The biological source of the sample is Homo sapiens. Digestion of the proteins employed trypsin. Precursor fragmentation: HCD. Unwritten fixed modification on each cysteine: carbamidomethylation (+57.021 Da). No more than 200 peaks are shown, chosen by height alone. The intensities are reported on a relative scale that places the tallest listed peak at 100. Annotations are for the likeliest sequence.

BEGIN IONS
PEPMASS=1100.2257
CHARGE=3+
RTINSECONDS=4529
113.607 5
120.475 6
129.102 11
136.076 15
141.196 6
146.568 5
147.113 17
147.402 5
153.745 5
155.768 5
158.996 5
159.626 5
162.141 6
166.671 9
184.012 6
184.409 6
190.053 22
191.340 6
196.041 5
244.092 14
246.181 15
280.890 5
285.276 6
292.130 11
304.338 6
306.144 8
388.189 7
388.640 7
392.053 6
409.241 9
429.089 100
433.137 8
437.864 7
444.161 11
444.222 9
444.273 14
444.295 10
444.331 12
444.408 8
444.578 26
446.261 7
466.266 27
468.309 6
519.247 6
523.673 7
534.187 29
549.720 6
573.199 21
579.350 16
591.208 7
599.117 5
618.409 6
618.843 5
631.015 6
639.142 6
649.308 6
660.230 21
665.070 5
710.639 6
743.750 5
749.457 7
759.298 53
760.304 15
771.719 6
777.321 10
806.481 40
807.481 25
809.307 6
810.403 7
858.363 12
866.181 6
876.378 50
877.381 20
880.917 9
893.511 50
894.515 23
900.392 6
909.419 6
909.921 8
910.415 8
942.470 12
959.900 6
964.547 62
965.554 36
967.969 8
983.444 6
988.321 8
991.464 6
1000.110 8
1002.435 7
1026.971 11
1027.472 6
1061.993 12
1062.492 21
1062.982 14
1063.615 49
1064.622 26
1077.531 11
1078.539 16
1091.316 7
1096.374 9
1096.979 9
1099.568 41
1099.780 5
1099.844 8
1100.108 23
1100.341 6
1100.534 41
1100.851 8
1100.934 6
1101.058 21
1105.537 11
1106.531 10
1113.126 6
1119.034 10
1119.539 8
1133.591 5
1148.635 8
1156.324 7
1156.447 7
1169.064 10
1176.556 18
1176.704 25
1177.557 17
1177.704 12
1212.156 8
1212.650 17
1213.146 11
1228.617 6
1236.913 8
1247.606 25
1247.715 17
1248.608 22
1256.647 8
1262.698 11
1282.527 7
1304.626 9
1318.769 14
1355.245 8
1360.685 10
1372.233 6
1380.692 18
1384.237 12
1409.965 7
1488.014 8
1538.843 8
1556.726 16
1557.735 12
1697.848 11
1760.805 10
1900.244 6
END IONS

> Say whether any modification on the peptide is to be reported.
Yes. Modification entry: acetylation on the N-terminus and oxidation on M1.

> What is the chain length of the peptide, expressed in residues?
Residue count: 31.

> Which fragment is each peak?
147.11  y1 +K
246.18  y2 +V
409.24  y3 +Y
466.27  y4 +G
579.35  y5 +I
749.46  y7 +GI
806.48  y8 +G
893.51  y9 +S
964.55  y10 +A
1063.62  y11 +V
1176.70  y12 +L
1318.77  y14 +AA
1538.84  y16 +GY
1212.16  y23(2+)
190.05  b1 +[Acetyl]-M[Oxidation]
433.14  b3 +QD
534.19  b4 +T
591.21  b5 +G
777.32  b7 +SV
876.38  b8 +V
1556.73  b13
1760.81  b15 +GF
880.92  b15(2+)
909.42  b16(2+) +G
1061.99  b19(2+) +YAA
1360.69  b26(2+)
129.10  y1-H2O
573.20  b5-H2O
660.23  b6-H2O
759.30  b7-H2O
858.36  b8-H2O
244.09  internal-QD
292.13  internal-GYA
306.14  internal-YAA
136.08  immonium Y
760.30  b7-H2O 13C
807.48  y8 13C
877.38  b8 13C
894.52  y9 13C
909.92  b16(2+) 13C
910.42  b16(2+) 13C2
965.55  y10 13C
1062.49  b19(2+) 13C
1064.62  y11 13C
1177.70  y12 13C
1212.65  y23(2+) 13C
1213.15  y23(2+) 13C2
1557.74  b13 13C

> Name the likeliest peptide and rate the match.
#1 [Acetyl]-M[Oxidation]QDTGSVVPLHWFGFGYAALVASGGIIGYVK (high, 99%)